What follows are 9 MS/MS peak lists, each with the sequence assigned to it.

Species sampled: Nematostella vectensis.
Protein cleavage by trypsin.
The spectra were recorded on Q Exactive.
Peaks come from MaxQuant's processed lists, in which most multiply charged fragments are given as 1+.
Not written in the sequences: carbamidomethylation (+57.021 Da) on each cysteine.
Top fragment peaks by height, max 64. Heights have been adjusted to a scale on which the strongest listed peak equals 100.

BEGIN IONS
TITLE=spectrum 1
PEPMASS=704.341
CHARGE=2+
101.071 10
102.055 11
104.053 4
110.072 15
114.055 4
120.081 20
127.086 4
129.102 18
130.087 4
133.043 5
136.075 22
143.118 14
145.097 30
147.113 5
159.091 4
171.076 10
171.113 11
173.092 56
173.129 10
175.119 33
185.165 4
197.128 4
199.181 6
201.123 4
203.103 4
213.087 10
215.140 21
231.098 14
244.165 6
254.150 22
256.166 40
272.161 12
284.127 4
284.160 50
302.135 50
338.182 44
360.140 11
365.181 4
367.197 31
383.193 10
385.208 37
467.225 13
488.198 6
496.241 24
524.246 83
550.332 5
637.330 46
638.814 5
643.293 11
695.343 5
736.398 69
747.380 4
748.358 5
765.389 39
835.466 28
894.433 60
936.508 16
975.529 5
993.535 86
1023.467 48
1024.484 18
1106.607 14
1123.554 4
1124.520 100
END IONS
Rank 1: (+42.01)-AGLTEEQIGEYR
Confidence: 0.99
Assignments: 175.119 -> y1, 338.182 -> y2, 467.225 -> y3, 524.246 -> y4, 637.330 -> y5, 765.389 -> y6, 894.433 -> y7, 1023.467 -> y8, 1124.520 -> y9, 114.055 -> b1, 171.076 -> b2, 284.160 -> b3, 385.208 -> b4, 643.293 -> b6, 747.380 -> y6-H2O, 748.358 -> y6-NH3, 638.814 -> y11-H2O++, 367.197 -> b4-H2O, 496.241 -> b5-H2O, 256.166 -> a3, 143.118 -> GL-CO internal, 171.113 -> GL internal, 197.128 -> LT-H2O internal, 203.103 -> TE-CO internal, 213.087 -> TE-H2O internal, 215.140 -> LT internal, 231.098 -> TE internal, 254.150 -> GLT-H2O internal, 272.161 -> GLT internal, 360.140 -> TEE internal, 488.198 -> TEEQ internal, 101.071 -> Imm-Q, 102.055 -> Imm-E, 136.075 -> Imm-Y

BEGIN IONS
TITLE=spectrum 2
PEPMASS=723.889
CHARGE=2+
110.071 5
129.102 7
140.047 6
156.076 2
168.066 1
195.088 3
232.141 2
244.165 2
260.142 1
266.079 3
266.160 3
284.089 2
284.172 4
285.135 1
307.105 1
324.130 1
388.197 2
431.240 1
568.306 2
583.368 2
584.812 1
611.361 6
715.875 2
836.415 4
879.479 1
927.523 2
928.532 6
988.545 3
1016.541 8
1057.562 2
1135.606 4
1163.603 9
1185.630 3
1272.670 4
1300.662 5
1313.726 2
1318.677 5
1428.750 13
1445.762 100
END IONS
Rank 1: RNNIIPNGHFHK
Confidence: 0.90
Assignments: 284.172 -> y2, 431.240 -> y3, 568.306 -> y4, 836.415 -> y7, 611.361 -> b5, 879.479 -> b8, 1016.541 -> b9, 1163.603 -> b10, 1300.662 -> b11, 129.102 -> y1-H2O, 266.160 -> y2-H2O, 583.368 -> a5, 988.545 -> a9, 1135.606 -> a10, 1272.670 -> a11, 110.071 -> Imm-H

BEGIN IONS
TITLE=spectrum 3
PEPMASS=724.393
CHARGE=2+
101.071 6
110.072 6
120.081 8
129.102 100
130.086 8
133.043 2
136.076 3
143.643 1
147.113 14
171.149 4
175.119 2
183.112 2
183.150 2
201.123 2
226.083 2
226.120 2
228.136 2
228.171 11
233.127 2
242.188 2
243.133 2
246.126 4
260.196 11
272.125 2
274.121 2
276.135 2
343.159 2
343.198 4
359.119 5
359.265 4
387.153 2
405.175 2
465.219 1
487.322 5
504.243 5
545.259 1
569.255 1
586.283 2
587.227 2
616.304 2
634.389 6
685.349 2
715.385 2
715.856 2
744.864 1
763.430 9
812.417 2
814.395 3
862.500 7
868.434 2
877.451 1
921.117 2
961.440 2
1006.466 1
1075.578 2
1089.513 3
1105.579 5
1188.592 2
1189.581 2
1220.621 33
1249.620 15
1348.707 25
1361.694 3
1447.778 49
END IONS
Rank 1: VKDDQVEFQVLK
Confidence: 0.99
Assignments: 147.113 -> y1, 260.196 -> y2, 359.265 -> y3, 487.322 -> y4, 634.389 -> y5, 763.430 -> y6, 862.500 -> y7, 1105.579 -> y9, 1220.621 -> y10, 1348.707 -> y11, 228.171 -> b2, 343.198 -> b3, 586.283 -> b5, 685.349 -> b6, 814.395 -> b7, 1089.513 -> b9, 545.259 -> b9++, 1188.592 -> b10, 129.102 -> y1-H2O, 130.086 -> y1-NH3, 242.188 -> y2-H2O, 569.255 -> b5-NH3, 715.385 -> precursor-H2O++, 1447.778 -> precursor, 343.159 -> DQV internal, 359.119 -> DDQ internal, 405.175 -> EFQ internal, 504.243 -> QVEF internal, 101.071 -> Imm-Q, 120.081 -> Imm-F

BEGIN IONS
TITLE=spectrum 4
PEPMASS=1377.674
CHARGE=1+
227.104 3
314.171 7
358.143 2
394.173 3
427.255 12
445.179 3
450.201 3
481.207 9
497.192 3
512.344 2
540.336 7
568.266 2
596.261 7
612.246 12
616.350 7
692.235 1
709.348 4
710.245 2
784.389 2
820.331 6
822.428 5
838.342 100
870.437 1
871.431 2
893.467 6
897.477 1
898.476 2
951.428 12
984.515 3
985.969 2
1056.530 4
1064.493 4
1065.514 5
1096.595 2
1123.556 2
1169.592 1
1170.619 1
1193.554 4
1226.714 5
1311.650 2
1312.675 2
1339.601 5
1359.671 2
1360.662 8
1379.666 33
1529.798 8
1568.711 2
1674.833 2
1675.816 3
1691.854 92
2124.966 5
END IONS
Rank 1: ALELLPEMSCSK
Confidence: 0.99
Assignments: 394.173 -> y3, 481.207 -> y4, 612.246 -> y5, 838.342 -> y7, 951.428 -> y8, 1193.554 -> y10, 314.171 -> b3, 427.255 -> b4, 540.336 -> b5, 897.477 -> b8, 984.515 -> b9, 820.331 -> y7-H2O, 512.344 -> a5, 1359.671 -> precursor-H2O, 1360.662 -> precursor-NH3, 227.104 -> PE internal, 358.143 -> PEM internal, 692.235 -> PEMSCS internal

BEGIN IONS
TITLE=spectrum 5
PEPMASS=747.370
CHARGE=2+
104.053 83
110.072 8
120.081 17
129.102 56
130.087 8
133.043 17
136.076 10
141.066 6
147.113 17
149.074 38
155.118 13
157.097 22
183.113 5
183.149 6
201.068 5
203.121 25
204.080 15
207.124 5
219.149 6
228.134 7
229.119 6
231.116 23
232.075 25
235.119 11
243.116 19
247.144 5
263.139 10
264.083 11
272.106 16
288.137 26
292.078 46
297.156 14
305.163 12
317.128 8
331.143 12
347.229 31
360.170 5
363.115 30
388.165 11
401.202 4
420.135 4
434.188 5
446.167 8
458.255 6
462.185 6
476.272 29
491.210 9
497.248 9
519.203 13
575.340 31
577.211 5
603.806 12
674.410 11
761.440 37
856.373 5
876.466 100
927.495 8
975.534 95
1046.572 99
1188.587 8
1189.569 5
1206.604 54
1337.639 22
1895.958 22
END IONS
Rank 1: GVMCAVDSVVESLK
Confidence: 0.99
Assignments: 147.113 -> y1, 347.229 -> y3, 476.272 -> y4, 575.340 -> y5, 674.410 -> y6, 761.440 -> y7, 876.466 -> y8, 975.534 -> y9, 1046.572 -> y10, 1206.604 -> y11, 603.806 -> y11++, 1337.639 -> y12, 157.097 -> b2, 288.137 -> b3, 519.203 -> b5, 130.087 -> y1-NH3, 1188.587 -> y11-H2O, 1189.569 -> y11-NH3, 129.102 -> a2, 491.210 -> a5, 203.121 -> VM-CO internal, 204.080 -> CA-CO internal, 229.119 -> VE internal, 231.116 -> VM internal, 232.075 -> CA internal, 264.083 -> MC-CO internal, 292.078 -> MC internal, 331.143 -> CAV internal, 363.115 -> MCA internal, 401.202 -> VDSV internal, 446.167 -> CAVD internal, 462.185 -> VMCA internal, 104.053 -> Imm-M, 133.043 -> Imm-C(cam)

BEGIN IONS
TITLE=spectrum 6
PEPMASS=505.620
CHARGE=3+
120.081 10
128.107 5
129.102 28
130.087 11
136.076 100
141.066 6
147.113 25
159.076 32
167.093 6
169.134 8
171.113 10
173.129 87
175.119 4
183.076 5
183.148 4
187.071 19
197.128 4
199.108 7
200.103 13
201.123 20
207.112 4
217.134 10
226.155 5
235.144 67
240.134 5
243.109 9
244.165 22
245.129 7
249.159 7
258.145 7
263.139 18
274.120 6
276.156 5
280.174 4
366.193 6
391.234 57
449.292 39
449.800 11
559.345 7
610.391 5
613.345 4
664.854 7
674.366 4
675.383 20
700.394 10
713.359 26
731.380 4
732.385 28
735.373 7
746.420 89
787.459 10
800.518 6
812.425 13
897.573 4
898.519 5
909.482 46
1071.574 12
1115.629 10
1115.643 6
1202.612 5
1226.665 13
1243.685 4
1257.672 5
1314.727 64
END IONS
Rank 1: TVAQAEKLDGLLEK
Confidence: 0.99
Assignments: 147.113 -> y1, 276.156 -> y2, 559.345 -> y5, 280.174 -> y5++, 674.366 -> y6, 787.459 -> y7, 1115.629 -> y10, 1243.685 -> y11, 1314.727 -> y12, 201.123 -> b2, 129.102 -> y1-H2O, 130.087 -> y1-NH3, 258.145 -> y2-H2O, 898.519 -> y8-NH3, 1226.665 -> y11-NH3, 613.345 -> y11-H2O++, 173.129 -> a2, 244.165 -> a3

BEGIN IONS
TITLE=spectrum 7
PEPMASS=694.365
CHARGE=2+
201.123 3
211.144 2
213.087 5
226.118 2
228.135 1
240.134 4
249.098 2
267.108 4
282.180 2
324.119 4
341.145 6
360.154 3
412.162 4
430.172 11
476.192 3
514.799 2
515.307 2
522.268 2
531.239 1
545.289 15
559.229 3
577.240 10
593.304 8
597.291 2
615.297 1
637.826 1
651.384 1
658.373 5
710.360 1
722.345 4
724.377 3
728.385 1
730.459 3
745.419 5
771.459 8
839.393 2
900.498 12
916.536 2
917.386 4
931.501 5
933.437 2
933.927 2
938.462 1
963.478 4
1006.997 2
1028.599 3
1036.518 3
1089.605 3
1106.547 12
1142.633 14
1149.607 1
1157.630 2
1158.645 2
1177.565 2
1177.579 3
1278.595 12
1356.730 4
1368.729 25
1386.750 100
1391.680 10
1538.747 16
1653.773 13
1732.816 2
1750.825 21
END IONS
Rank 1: LPAPAVEYDGVTR
Confidence: 0.90
Assignments: 710.360 -> y6, 839.393 -> y7, 938.462 -> y8, 1106.547 -> y10, 1177.579 -> y11, 637.826 -> y12++, 211.144 -> b2, 282.180 -> b3

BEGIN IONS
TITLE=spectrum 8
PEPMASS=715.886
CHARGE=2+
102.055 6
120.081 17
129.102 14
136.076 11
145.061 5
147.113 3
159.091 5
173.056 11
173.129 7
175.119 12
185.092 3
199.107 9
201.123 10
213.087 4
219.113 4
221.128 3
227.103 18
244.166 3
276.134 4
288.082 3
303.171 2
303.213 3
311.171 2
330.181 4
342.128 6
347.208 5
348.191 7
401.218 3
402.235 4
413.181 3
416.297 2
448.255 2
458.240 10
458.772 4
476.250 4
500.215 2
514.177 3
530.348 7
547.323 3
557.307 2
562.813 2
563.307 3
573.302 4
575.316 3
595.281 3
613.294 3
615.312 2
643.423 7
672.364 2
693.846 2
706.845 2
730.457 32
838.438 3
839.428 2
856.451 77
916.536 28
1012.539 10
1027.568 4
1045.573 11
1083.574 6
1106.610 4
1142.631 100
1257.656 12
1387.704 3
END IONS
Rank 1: SLFAGVPSVGGNTPK
Confidence: 0.99
Assignments: 147.113 -> y1, 244.166 -> y2, 573.302 -> y6, 856.451 -> y9, 1012.539 -> y11, 1083.574 -> y12, 201.123 -> b2, 348.191 -> b3, 476.250 -> b5, 575.316 -> b6, 672.364 -> b7, 129.102 -> y1-H2O, 838.438 -> y9-H2O, 839.428 -> y9-NH3, 330.181 -> b3-H2O, 401.218 -> b4-H2O, 458.240 -> b5-H2O, 557.307 -> b6-H2O, 173.129 -> a2, 448.255 -> a5, 547.323 -> a6, 276.134 -> FAG internal, 120.081 -> Imm-F

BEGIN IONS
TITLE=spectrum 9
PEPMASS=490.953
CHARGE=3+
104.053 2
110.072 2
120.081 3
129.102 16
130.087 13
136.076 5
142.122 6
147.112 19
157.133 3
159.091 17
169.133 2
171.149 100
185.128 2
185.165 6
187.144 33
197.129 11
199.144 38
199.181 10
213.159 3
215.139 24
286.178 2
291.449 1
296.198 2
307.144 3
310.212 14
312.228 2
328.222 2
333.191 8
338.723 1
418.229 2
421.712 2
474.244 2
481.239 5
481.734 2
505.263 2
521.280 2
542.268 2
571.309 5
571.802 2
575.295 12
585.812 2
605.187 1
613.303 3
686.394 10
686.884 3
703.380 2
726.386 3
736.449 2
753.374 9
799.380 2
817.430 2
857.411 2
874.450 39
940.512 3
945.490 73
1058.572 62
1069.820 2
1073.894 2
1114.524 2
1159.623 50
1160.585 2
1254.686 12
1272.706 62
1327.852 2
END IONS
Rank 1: VVLTLAGNKGNAWK
Confidence: 0.99
Assignments: 147.112 -> y1, 333.191 -> y2, 575.295 -> y5, 703.380 -> y6, 817.430 -> y7, 874.450 -> y8, 945.490 -> y9, 1058.572 -> y10, 1159.623 -> y11, 1272.706 -> y12, 686.394 -> y13++, 199.144 -> b2, 312.228 -> b3, 129.102 -> y1-H2O, 130.087 -> y1-NH3, 521.280 -> y10-NH3++, 571.309 -> y11-H2O++, 571.802 -> y11-NH3++, 1254.686 -> y12-H2O, 171.149 -> a2, 157.133 -> LA-CO internal, 185.128 -> LA internal, 185.165 -> VL-CO internal, 187.144 -> LT-CO internal, 197.129 -> LT-H2O internal, 213.159 -> VL internal, 215.139 -> LT internal, 286.178 -> TLA internal, 310.212 -> LTL-H2O internal, 328.222 -> LTL internal, 159.091 -> Imm-W